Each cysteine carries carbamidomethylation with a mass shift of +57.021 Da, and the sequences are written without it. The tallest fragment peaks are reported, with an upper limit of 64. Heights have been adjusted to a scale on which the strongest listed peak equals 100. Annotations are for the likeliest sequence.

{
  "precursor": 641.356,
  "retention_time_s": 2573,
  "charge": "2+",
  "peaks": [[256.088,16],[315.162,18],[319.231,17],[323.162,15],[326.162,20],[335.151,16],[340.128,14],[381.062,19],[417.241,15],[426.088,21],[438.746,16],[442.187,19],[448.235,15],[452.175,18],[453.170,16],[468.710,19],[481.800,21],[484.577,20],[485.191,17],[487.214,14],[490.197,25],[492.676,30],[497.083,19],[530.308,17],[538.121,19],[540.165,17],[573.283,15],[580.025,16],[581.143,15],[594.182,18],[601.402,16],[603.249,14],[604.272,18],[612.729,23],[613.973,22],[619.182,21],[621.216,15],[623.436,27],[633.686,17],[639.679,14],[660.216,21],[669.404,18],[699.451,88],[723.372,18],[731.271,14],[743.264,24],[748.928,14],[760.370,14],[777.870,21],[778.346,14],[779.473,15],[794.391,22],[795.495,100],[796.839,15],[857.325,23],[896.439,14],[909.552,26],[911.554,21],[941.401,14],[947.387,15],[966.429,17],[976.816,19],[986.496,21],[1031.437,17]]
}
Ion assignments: 487.21 [b5]; 601.40 [y5]; 794.39 [b8]; 795.50 [y7]; 909.55 [y8]
Candidate: VGSENPPLTVIR 0.60 / another sequence or form 0.40

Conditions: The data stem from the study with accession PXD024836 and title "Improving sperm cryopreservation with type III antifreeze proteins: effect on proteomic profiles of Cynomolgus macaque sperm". Recorded for this sample: organism: Macaca fascicularis; material: sperm. Digestion of the proteins employed trypsin. The mass spectrometer was timsTOF Pro.